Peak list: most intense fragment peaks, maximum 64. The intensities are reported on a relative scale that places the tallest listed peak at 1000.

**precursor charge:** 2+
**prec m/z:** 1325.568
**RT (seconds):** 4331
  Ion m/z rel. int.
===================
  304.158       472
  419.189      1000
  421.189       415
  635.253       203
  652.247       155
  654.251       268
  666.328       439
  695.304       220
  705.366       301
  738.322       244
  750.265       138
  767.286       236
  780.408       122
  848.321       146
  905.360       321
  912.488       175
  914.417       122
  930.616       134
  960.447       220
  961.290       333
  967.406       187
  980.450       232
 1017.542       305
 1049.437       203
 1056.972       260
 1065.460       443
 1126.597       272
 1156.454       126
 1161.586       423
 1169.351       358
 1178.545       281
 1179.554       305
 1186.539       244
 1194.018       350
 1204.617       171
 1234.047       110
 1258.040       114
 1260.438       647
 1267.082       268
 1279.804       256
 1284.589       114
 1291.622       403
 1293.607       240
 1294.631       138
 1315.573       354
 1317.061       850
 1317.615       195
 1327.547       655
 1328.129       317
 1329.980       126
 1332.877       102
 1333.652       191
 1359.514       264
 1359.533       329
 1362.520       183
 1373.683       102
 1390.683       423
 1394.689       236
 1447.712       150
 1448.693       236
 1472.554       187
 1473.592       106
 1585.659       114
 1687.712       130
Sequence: TYSWDNAQVILVGNKC[Trioxidation]DM[Oxidation]EDER
Probability: 0.20
Other contenders: TYSWDNAQVLLVGNKC[Trioxidation]DM[Oxidation]EDER (confidence 0.20)
The sequence fits with Ile and with Leu.
Precursor neutral mass: 2649.121 Da
Fragment assignments (top candidate): 304.158 y2, 419.189 y3, 961.290 y7, 1260.438 y10, 1359.514 y11, 1585.659 y13, 1056.972 y18^2, 767.286 b6, 1065.460 b9, 1178.545 b10, 1291.622 b11, 1390.683 b12, 1447.712 b13, 635.253 b5-H2O, 750.265 b6-NH3, 1373.683 b12-NH3, 1317.061 parent-NH3^2, 1179.554 b10+i

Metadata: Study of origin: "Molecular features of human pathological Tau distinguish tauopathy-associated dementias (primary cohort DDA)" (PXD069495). Source organism: Homo sapiens. Sample conditions: material: cerebral cortex; clinical group: chronic traumatic encephalopathy; extract: sarkosyl-insoluble fraction. The protease used was trypsin. The mass spectrometer used for acquisition was timsTOF Pro.